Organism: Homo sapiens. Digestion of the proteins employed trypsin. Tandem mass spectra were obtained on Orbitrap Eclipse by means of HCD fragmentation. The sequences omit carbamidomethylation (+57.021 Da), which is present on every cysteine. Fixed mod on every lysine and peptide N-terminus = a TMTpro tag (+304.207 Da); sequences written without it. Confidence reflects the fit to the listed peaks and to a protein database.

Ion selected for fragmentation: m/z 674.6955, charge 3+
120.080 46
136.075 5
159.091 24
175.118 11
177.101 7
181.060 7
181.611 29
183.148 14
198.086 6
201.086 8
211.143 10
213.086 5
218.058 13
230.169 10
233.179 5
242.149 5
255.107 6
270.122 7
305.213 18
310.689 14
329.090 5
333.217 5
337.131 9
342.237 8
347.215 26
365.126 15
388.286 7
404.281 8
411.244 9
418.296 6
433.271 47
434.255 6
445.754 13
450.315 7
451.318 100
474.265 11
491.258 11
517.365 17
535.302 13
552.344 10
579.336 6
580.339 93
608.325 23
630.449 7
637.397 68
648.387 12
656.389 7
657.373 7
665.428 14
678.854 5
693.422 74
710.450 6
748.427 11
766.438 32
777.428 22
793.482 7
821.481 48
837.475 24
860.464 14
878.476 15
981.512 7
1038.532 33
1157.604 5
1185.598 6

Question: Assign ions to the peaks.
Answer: 451.318: y1 +K | 637.397: y2 +W | 766.438: y3 +E | 837.475: y4 +A | 433.271: b1 +Q | 580.339: b2 +F | 693.422: b3 +I | 821.481: b4 +Q | 981.512: b5 +C | 1038.532: b6 +G | 1185.598: b7 +F | 310.689: y2-NH3(2+) | 748.427: y3-H2O | 552.344: a2 | 665.428: a3 | 793.482: a4 | 1157.604: a7 | 201.086: internal-AE | 218.058: internal-CG | 242.149: internal-IQ | 365.126: internal-CGF | 120.080: Imm-F | 159.091: Imm-W | 305.213: tag ion

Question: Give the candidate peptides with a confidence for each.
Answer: QFIQCGFAEWK (99%)